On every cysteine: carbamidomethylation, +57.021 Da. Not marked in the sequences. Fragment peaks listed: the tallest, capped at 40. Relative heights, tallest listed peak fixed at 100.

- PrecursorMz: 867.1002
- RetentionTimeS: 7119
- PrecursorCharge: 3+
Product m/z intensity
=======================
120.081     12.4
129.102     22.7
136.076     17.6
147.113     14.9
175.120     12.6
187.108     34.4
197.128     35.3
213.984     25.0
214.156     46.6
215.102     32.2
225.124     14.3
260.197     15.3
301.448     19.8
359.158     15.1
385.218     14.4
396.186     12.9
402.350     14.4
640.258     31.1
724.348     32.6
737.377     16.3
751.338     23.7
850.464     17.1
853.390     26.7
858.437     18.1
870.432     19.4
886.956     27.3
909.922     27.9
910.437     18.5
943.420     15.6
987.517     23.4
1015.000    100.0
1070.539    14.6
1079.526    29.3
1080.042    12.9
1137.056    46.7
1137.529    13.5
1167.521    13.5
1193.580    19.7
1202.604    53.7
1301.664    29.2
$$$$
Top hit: QLGDNEAVTQEIVGSAHLENYALK (confidence 90%)
Formula: C112H179N31O40 | Precursor error: -5.3 ppm | Matched intensity: 38% | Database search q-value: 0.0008 | Source protein: Vesicle trafficking 1 (VTA1, A0A8D0P8C3) | Location: 73-96 | Organism: Sus scrofa | Observed mass: 2598.279 Da
What each peak is:
* 129.102 = y1-H2O+
* 136.076 = immonium Y
* 147.113 = y1+
* 214.156 = a2+
* 225.124 = b2-NH3+
* 260.197 = y2+
* 396.186 = b4-H2O+
* 640.258 = b6-NH3+
* 737.377 = y6+
* 850.464 = y7+
* 886.956 = y16++
* 910.437 = b9-H2O+
* 987.517 = y8+
* 1167.521 = b11-H2O+
* 1202.604 = y11+
* 1301.664 = y12+

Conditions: The sample originates from Sus scrofa domesticus. Proteins were cut into peptides with trypsin. Which instrument and fragmentation? Q Exactive HF and HCD.